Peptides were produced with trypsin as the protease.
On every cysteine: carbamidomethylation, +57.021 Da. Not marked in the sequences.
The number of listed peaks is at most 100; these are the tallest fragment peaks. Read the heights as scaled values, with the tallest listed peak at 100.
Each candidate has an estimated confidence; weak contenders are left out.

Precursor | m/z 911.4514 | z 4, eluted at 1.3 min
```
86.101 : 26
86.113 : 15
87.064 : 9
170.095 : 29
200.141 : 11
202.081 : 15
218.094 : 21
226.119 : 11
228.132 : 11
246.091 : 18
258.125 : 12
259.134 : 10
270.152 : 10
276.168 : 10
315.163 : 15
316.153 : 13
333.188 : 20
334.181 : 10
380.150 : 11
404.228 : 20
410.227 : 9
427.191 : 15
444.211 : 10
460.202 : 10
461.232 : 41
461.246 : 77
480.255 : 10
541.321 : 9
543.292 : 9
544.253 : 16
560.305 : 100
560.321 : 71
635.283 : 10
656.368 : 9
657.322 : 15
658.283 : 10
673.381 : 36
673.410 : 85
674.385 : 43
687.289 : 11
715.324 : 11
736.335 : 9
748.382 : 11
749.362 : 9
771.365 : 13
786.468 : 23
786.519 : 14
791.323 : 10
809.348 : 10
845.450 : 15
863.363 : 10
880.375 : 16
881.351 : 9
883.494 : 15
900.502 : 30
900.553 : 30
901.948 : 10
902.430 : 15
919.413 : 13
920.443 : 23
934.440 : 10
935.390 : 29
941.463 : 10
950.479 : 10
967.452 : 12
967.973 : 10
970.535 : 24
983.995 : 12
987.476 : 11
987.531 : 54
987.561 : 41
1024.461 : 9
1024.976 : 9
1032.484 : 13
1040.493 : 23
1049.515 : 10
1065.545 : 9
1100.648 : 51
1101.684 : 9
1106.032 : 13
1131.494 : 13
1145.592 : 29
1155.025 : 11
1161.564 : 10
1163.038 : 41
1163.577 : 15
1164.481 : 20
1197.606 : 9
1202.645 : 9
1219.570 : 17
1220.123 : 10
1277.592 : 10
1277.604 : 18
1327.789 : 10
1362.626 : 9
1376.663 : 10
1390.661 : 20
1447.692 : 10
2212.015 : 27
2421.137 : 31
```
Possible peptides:
1. NMPQNSHAIGNIIGGFM[Oxidation]QANYNLLKNLIVGAGTR	0.90
Mods: oxidation on M17 | Calculated monoisotopic mass: 3641.8559 Da | Error: -21.8 ppm | Matched intensity: 28% | Bonds covered: 12 of 33 | Neutral mass: 3641.776 Da | Order not shown by the fragments: N1-M2, P3-H7, I9-I12, I13-G14, G15-N26, T33-R34
Ion assignments: 218.094: a2; 246.091: b2; 276.168: y2; 333.188: y3; 404.228: y4; 444.211: y5-17; 461.246: y5; 543.292: y6-17; 560.321: y6; 656.368: y7-17; 673.410: y7; 786.468: y8; 791.323: b7-18; 809.348: b7; 863.363: b8-17; 880.375: b8; 883.494: y9-17; 987.531: y18-18^2+; 1032.484: b10-18; 1277.604: b12; 1447.692: b14